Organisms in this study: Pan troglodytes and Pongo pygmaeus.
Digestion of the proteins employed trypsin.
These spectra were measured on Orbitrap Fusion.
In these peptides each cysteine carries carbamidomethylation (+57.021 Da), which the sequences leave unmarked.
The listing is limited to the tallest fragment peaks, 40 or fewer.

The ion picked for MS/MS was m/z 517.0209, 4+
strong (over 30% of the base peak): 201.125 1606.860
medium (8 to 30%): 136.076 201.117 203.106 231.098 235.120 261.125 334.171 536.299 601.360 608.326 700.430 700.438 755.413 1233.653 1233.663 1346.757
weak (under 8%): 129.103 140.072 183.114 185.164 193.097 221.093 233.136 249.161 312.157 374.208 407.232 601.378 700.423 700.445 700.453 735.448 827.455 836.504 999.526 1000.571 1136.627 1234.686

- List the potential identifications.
  DLTEPYIPHYTSLKPYK, probability 99%

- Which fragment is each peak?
  201.125 a2+ | 1606.860 y13+ | 1233.663 y10+ | 261.125 int. PY | 203.106 int. TE-CO | 231.098 int. TE | 235.120 int. PH | 608.326 y10-H2O++ | 536.299 y13+++ | 136.076 imm(Y) | 755.413 y12++ | 1346.757 y11+ | 836.504 y7+ | 374.208 int. PYI | 407.232 y3+ | 129.103 y1-H2O+ | 1136.627 y9+ | 735.448 y6+ | 312.157 b3-H2O+

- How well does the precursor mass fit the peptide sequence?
  Calculated m/z 517.0215 implies an error of -1.1 ppm.